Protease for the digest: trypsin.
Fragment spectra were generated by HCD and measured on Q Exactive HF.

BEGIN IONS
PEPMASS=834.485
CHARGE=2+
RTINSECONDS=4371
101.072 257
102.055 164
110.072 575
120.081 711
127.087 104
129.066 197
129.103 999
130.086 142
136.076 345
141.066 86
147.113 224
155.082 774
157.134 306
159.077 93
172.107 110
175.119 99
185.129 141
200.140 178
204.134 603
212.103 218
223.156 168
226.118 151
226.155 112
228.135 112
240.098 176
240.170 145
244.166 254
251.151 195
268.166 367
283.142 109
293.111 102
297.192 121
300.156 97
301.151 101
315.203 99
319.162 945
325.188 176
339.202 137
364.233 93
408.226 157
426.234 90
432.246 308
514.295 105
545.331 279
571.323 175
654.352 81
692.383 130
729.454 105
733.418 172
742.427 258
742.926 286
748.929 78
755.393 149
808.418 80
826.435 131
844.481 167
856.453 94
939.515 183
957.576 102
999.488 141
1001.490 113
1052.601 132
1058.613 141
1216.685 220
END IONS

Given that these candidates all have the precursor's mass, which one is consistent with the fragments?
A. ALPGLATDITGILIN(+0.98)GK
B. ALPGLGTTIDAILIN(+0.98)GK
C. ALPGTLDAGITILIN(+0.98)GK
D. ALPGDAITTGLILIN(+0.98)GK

B: ALPGLGTTIDAILIN(+0.98)GK. Tally of matched b and y ions: 9 for A, 13 for B, 8 for C and 8 for D.

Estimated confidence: 99%
Ion assignments: 129.103 -> y1-H2O; 319.162 -> y3; 204.134 -> y2; 268.166 -> internal LPG; 432.246 -> y4; 157.134 -> a2; 742.926 -> y15++ isotope; 545.331 -> y5; 742.427 -> y15++; 147.113 -> y1; 1216.685 -> y12; 939.515 -> b10; 325.188 -> internal PGLG; 571.323 -> y11-H2O++; 733.418 -> y15-H2O++; 844.481 -> y8; 130.086 -> y1-NH3; 185.129 -> b2; 1058.613 -> y10; 339.202 -> b4; 228.135 -> internal GLG; 729.454 -> y7; 301.151 -> y3-H2O; 300.156 -> internal IDA; 426.234 -> internal PGLGT